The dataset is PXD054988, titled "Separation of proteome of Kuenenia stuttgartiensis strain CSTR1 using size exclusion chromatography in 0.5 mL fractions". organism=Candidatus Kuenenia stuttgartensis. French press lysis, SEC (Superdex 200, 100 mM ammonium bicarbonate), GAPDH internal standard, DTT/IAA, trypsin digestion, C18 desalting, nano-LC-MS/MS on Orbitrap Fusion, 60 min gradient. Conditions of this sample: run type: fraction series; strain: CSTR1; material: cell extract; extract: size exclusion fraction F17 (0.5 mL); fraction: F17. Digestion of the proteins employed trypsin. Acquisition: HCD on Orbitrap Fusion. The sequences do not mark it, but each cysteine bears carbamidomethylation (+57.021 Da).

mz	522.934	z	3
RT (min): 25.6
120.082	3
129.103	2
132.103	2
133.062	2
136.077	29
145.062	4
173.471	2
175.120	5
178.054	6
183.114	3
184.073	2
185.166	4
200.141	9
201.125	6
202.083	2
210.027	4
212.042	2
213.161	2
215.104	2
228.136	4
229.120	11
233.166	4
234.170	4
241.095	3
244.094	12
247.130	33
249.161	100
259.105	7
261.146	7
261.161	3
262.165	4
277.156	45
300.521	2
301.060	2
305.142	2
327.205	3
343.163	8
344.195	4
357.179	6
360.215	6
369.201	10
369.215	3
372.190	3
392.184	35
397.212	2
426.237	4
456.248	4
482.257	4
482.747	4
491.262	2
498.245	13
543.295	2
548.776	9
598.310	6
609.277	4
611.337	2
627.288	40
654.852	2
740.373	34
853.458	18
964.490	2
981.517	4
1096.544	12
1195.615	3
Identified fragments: b2 (145.062), y1 (175.120), b3-H2O (241.095), b3 (259.105), y5-H2O²⁺ (305.142), int(NLV) (327.205), int(VDQ) (343.163), a4 (344.195), int(DQL) (357.179), y3 (369.201), b4 (372.190), int(LVDQ) (456.248), y8-H2O²⁺ (482.257), y8-NH3²⁺ (482.747), y8²⁺ (491.262), y4 (498.245), y9²⁺ (548.776), y10²⁺ (598.310), y5-H2O (609.277), y5 (627.288), y11²⁺ (654.852), y6 (740.373), y7 (853.458), y8-NH3 (964.490), y8 (981.517), y9 (1096.544), y10 (1195.615)
Proposed sequence: GSNLVDQLIEEGHR, almost certain, 99%
Molecular formula: C65H107N21O24
Theoretical neutral mass: 1565.7798 Da
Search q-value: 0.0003
From protein: Putative UDP-glucose 4-epimerase (RmlB, Q1Q482)
Species: Kuenenia stuttgartiensis
Neutral mass: 1565.780 Da
Order not fixed by the main ion series: G1-S2, G12-H13